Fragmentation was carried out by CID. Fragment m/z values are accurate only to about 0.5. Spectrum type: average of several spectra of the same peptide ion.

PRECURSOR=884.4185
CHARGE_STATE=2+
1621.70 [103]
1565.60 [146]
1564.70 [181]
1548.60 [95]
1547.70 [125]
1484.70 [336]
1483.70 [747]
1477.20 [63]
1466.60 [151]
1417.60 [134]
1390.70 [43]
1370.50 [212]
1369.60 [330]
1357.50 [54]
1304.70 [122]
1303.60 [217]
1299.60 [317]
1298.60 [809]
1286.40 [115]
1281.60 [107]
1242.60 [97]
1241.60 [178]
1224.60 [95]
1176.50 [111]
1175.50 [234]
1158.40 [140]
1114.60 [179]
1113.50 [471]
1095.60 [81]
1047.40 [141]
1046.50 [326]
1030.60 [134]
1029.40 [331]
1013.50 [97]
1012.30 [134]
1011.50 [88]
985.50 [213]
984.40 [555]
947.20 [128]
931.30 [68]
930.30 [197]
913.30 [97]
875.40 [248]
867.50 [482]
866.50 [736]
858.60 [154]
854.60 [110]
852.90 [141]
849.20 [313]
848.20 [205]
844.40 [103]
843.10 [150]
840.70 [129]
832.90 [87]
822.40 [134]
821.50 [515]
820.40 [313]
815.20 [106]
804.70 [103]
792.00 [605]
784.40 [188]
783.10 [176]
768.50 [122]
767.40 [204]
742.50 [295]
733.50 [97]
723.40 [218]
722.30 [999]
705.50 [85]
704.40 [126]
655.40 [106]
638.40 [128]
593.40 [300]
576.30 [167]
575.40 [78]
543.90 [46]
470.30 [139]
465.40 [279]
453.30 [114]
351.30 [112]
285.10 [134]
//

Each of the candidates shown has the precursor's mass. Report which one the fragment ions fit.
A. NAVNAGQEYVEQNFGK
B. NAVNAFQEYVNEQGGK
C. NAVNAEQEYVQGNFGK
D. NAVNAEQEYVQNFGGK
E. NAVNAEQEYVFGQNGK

It's A: NAVNAGQEYVEQNFGK.

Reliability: near certain
Peaks accounted for:
b3: 285.10
y3: 351.30
b5-NH3: 453.30
b5: 470.30
y5-H2O: 575.40
y5-NH3: 576.30
y5: 593.40
b7: 655.40
y6: 722.30
y6 M+1: 723.40
y13^2: 742.50
b8-NH3: 767.40
b8-NH3 M+1: 768.50
b8: 784.40
y14^2: 792.00
y7: 821.50
y7 M+1: 822.40
prec-H2O^2: 875.40
b9-NH3: 930.30
b9-NH3 M+1: 931.30
y8: 984.40
y8 M+1: 985.50
b10: 1046.50
b10 M+1: 1047.40
y9: 1113.50
y9 M+1: 1114.60
b11: 1175.50
b11 M+1: 1176.50
y10-NH3: 1224.60
y10: 1241.60
y10 M+1: 1242.60
y11-NH3: 1281.60
y11: 1298.60
y11 M+1: 1299.60
b12: 1303.60
b12 M+1: 1304.70
y12: 1369.60
y12 M+1: 1370.50
b13: 1417.60
y13: 1483.70
y13 M+1: 1484.70
b14-NH3: 1547.70
b14-NH3 M+1: 1548.60
b14: 1564.70
b14 M+1: 1565.60
b15: 1621.70